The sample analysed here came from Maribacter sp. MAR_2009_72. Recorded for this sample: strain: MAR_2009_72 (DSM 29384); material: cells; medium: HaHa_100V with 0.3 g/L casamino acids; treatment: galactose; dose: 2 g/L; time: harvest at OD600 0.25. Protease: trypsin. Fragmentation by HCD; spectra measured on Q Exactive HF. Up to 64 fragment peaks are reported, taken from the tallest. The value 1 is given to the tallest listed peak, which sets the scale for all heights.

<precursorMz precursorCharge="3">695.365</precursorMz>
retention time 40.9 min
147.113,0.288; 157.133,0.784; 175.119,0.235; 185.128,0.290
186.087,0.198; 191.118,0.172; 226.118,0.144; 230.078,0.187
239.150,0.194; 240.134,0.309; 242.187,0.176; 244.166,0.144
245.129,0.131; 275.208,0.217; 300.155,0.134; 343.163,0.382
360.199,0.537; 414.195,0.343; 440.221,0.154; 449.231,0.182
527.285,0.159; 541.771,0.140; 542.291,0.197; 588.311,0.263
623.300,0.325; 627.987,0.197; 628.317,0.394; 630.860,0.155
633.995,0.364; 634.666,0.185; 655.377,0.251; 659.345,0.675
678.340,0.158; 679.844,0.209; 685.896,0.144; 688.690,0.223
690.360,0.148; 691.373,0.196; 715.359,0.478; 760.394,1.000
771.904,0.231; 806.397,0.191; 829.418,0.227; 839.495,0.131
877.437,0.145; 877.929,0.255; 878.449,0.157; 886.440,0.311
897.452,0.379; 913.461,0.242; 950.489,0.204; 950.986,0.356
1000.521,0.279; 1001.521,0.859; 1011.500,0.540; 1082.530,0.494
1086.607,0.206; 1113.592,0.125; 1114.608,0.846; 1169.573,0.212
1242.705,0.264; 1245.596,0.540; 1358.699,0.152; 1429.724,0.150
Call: AIKNDIAIYANHTALDNAR, confident, 99%
PTMs: none
Order taken from the database: A1-I2, L15-D16, N17-A18
What each peak is:
  157.133 a2
  175.119 y1
  185.128 b2
  186.087 int AN
  230.078 int ND
  242.187 int IK
  300.155 int DIA
  343.163 int NDI
  360.199 y3
  414.195 int NDIA
  440.221 y8-H2O++
  449.231 y8++
  541.771 y10++
  542.291 b5
  588.311 y5
  623.300 y11++
  633.995 y17+++
  655.377 b6
  659.345 y6
  679.844 y12++
  715.359 y13++
  760.394 y7
  771.904 y14++
  829.418 y15++
  839.495 b8
  877.437 y16-H2O++
  877.929 y16-NH3++
  886.440 y16++
  897.452 y8
  950.489 y17++
  950.986 y17++ iso1
  1011.500 y9
  1082.530 y10
  1245.596 y11
  1429.724 y13